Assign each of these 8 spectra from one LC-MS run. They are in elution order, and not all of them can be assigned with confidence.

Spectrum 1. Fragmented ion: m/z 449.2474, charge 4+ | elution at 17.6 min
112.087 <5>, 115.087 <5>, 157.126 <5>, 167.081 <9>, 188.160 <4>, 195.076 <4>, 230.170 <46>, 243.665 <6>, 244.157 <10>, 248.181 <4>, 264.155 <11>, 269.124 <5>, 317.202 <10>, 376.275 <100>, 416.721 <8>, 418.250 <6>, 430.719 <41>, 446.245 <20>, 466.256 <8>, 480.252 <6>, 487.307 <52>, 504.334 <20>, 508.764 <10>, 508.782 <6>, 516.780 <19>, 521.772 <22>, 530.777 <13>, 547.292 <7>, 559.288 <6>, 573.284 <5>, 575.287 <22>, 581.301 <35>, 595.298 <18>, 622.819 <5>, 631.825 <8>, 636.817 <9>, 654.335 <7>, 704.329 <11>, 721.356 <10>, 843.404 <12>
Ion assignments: imm. R-17 112.087, cleaved tag 230.170, y2-17^2 244.157, b1 317.202, y1 376.275, a2 418.250, b5^2 430.719, b2 446.245, b6^2 480.252, y2-17 487.307, y2 504.334, b7-18^2 521.772, b7^2 530.777, a3 547.292, b3 575.287, b8^2 595.298, b9-18^2 636.817, b4 704.329, b5-17 843.404
ID: (+229.16)-SEEERVTETQK(+229.16) (99%)
Modifications: a TMT 6/10/11-plex tag on the N-terminus and a TMT 6/10/11-plex tag on K11
Explained intensity: 71%
Stretches of unproven order: none

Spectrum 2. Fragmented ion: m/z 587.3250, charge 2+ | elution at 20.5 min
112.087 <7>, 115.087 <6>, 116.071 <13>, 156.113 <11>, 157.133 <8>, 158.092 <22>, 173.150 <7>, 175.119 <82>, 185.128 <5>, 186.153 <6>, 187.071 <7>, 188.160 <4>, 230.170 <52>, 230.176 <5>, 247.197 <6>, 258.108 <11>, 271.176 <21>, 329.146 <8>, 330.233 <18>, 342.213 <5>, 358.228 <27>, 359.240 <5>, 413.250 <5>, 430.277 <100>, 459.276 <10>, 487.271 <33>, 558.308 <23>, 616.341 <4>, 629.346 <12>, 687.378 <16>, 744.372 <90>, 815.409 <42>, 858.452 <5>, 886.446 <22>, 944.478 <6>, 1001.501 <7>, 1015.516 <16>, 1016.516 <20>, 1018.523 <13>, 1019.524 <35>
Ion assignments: imm. R-17 112.087, int AL-28 157.133, y1-17 158.092, y1 175.119, int AL 185.128, int AD 187.071, cleaved tag 230.170, int AAD 258.108, y2-17 271.176, int AADA 329.146, a1 330.233, y3-17 342.213, b1 358.228, y3 359.240, y4-17 413.250, y4 430.277, a2 459.276, b2 487.271, b3 558.308, y6 616.341, b4 629.346, y7 687.378, b5 744.372, b6 815.409, a7 858.452, b7 886.446
ID: (+229.16)-QEAADAALR (99%)
Modifications: a TMT 6/10/11-plex tag on the N-terminus
Explained intensity: 81%
Stretches of unproven order: none

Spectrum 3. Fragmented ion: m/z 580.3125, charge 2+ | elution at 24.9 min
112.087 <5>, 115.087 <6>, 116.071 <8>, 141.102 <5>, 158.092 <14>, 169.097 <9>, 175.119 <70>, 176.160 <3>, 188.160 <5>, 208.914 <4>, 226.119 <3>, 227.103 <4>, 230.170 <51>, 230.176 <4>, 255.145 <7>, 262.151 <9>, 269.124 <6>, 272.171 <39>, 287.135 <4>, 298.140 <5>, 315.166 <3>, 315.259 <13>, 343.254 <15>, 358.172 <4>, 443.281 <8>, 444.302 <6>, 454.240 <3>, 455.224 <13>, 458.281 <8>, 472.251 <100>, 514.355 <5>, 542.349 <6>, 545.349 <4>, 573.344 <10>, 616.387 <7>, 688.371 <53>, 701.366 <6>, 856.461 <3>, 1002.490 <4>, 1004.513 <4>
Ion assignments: imm. R-17 112.087, int PA-28 141.102, y1-17 158.092, int PA 169.097, y1 175.119, cleaved tag 230.170, y2-17 287.135, int PAE 298.140, a1 315.259, b1 343.254, y3-17 358.172, b2 444.302, y4-18 454.240, y4-17 455.224, y4 472.251, a3 545.349, b3 573.344, b4 688.371, b6 856.461
ID: (+229.16)-LTEDPAER (99%)
Modifications: a TMT 6/10/11-plex tag on the N-terminus
Explained intensity: 72%
Stretches of unproven order: P5-A6

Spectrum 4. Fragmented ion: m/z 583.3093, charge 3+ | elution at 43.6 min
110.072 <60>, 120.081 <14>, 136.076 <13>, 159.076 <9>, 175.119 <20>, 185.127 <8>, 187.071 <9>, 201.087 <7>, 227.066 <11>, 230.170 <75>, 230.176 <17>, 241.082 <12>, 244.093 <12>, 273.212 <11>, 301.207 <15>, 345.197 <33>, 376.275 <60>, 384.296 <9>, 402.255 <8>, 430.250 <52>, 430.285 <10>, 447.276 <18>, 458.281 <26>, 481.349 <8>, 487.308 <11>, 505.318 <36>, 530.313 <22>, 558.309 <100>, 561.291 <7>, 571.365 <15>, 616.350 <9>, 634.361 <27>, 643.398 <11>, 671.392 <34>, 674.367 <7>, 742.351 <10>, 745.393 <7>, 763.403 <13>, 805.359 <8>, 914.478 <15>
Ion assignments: int DA-28 159.076, int DA 187.071, int AE 201.087, cleaved tag 230.170, int QD 244.093, a1 273.212, b1 301.207, y1 376.275, a2 402.255, b2 430.250, y2-18 487.308, y2 505.318, a3 530.313, b3 558.309, y3-18 616.350, y3 634.361, a4 643.398, b4 671.392, y4-18 745.393, y4 763.403, b6 914.478
ID: (+229.16)-AEQLQDAEEEK(+229.16) (99%)
Modifications: a TMT 6/10/11-plex tag on the N-terminus and a TMT 6/10/11-plex tag on K11
Explained intensity: 64%
Stretches of unproven order: Q5-D6

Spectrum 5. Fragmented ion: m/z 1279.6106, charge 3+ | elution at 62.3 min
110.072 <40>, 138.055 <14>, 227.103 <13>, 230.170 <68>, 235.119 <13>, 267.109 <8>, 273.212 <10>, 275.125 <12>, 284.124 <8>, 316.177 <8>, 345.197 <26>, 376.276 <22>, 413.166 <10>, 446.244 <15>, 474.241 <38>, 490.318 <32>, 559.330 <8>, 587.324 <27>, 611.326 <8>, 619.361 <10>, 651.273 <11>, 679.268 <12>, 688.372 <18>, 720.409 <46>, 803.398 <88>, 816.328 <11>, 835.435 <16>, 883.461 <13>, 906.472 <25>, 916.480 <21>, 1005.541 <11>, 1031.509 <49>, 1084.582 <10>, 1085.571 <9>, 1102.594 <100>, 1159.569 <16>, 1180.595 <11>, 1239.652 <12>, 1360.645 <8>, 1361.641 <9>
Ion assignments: imm. H 110.072, int PE 227.103, cleaved tag 230.170, int HP 235.119, int EH 267.109, int HH 275.125, int PEG 284.124, b1 345.197, y1 376.276, int PEGE 413.166, a2 446.244, b2 474.241, y2 490.318, a3 559.330, b3 587.324, y9-18^2 611.326, y3 619.361, int PEGEEH 679.268, b4 688.372, y4 720.409, b5 803.398, y5 835.435, y6 906.472, b6 916.480, y7 1005.541, b7 1031.509, y8-18 1084.582, y8-17 1085.571, y8 1102.594, b8 1159.569, y9 1239.652, b10 1360.645, b10 13C 1361.641
ID: (+229.16)-DELTDLDQSNVTEETPEGEEHHPVADTENK(+229.16) (99%)
Modifications: a TMT 6/10/11-plex tag on the N-terminus and a TMT 6/10/11-plex tag on K30
Explained intensity: 91%
Stretches of unproven order: S9-N10, V11-H21

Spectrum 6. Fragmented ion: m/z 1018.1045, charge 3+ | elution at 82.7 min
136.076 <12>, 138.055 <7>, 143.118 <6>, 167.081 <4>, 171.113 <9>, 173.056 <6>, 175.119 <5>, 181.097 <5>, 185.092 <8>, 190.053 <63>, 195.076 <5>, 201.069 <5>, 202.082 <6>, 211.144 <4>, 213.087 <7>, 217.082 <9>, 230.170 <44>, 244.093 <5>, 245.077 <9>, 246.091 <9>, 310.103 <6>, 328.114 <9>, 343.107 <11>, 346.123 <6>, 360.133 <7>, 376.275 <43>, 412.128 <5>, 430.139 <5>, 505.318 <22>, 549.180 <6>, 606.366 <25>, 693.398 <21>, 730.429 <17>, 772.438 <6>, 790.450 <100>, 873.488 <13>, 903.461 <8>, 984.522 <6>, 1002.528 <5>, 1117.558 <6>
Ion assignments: imm. Y 136.076, int GL-28 143.118, int PS-18 167.081, int GL 171.113, int GD 173.056, int PS 185.092, b1 190.053, int NS 202.082, int TD 217.082, cleaved tag 230.170, int DAG 244.093, int DE 245.077, int MN 246.091, int DET-18 328.114, int DET 346.123, int MNN 360.133, y1 376.275, y2 505.318, b4 549.180, y3 606.366, y4 693.398, y5-18 772.438, y5 790.450, y6-64 873.488, y7-64 1002.528, y8-64 1117.558
ID: (+42.01)-M(+15.99)MNNSGYSDAGLGLGDETDEM(+15.99)PSTEK(+229.16) (70%) / (+42.01)-MM(+15.99)NNSGYSDAGLGLGDETDEM(+15.99)PSTEK(+229.16) (15%)
Localization is not certain.

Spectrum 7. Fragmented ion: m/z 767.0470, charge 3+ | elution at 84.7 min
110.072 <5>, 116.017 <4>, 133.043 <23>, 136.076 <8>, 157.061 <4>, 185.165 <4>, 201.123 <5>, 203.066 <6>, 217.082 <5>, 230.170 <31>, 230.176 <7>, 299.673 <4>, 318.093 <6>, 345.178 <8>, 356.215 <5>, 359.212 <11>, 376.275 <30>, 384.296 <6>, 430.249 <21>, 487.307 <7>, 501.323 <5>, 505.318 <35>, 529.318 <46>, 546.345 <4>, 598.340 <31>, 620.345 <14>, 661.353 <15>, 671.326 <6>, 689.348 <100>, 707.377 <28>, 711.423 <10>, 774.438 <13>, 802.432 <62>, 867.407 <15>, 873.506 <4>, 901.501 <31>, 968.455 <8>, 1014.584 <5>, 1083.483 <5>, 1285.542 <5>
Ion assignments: imm. C(cam) 133.043, int LS 201.123, int SD 203.066, int DT 217.082, cleaved tag 230.170, int SDD 318.093, b1 359.212, y1 376.275, b2 430.249, y2-18 487.307, a3 501.323, y2 505.318, b3 529.318, y3 620.345, a4 661.353, b4 689.348, y4 707.377, a5 774.438, b5 802.432, y5 867.407, a6 873.506, b6 901.501, y6 968.455, b7 1014.584, y7 1083.483, y9 1285.542
ID: (+229.16)-EAVC(+57.02)IVLSDDTC(+57.02)SDEK(+229.16) (99%)
Modifications: a TMT 6/10/11-plex tag on the N-terminus, carbamidomethylation on C4, carbamidomethylation on C12 and a TMT 6/10/11-plex tag on K16
Explained intensity: 84%
Stretches of unproven order: S8-D9

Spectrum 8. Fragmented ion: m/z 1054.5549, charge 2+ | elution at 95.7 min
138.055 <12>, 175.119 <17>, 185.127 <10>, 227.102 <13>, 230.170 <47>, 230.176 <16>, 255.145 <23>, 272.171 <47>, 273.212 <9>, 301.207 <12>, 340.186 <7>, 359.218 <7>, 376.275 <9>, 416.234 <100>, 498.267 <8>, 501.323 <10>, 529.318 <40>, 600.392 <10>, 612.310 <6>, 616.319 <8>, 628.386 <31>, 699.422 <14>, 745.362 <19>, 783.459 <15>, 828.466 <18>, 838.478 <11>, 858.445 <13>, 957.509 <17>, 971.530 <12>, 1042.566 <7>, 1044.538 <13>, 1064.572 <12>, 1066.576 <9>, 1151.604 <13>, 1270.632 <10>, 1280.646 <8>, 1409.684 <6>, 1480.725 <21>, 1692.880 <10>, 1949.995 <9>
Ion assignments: y1 175.119, int PE 227.102, cleaved tag 230.170, y2-17 255.145, y2 272.171, a1 273.212, b1 301.207, int PEL 340.186, b2 416.234, y4 498.267, a3 501.323, b3 529.318, a4 600.392, y5 612.310, b4 628.386, b5 699.422, b6 828.466, y7 838.478, b7 957.509, b8 1044.538, y9 1064.572, y10 1151.604, b10 1270.632, y11 1280.646, y12 1409.684, y13 1480.725, y15 1692.880
ID: (+229.16)-ADLVAEESPELLNPEPR (99%)
Modifications: a TMT 6/10/11-plex tag on the N-terminus
Explained intensity: 79%
Stretches of unproven order: P9-E10, P14-E15

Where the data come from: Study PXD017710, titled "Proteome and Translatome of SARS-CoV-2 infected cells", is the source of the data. organism=Homo sapiens. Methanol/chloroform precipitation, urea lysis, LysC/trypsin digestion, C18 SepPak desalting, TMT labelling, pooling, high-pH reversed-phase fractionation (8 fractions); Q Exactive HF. Sample conditions: run type: fraction series; material: cells; fraction: 1. The digest was prepared with trypsin. Fragmentation was carried out by HCD, with Q Exactive HF as the instrument.